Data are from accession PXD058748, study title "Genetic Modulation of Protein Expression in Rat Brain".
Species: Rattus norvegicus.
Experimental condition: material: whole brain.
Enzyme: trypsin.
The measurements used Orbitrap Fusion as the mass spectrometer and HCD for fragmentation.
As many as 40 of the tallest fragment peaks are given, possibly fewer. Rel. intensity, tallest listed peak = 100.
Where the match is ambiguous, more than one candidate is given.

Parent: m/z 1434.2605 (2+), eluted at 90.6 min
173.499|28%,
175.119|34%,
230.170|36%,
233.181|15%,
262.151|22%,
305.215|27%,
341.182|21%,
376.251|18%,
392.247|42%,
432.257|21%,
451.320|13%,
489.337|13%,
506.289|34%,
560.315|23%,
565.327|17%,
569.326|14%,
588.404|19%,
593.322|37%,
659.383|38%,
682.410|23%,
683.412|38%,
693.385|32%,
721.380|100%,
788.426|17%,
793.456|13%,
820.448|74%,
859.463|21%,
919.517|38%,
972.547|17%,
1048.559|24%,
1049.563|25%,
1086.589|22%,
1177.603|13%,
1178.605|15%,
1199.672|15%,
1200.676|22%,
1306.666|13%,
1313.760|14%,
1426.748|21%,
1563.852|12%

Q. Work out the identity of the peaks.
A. y1+ +R 175.119, y2+ +S 262.151, y4+ +AV 432.257, y5+ +Q 560.315, y6+ +V 659.383, y7+ +E 788.426, y8+ +A 859.463, y9+ +I 972.547, y10+ +N 1086.589, y11+ +L 1199.672, b1+ +(tmtpro)-S 392.247, b2+ +N 506.289, b3+ +S 593.322, b4+ +Q 721.380, b5+ +V 820.448, b6+ +V 919.517, b7+ +E 1048.559, b8+ +E 1177.603, a3+ 565.327, a4+ 693.385, tag ion 305.215, b7+ isotope 1049.563, b8+ isotope 1178.605, y11+ isotope 1200.676

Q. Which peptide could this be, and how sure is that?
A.
- (tmtpro)-SNSQVVEEQSYLLNIAEVQAVSR, probability 99%

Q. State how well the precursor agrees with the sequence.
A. Taking 1434.2571 as the calculated m/z, the error equals +2.4 ppm.

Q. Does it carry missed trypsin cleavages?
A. It has none.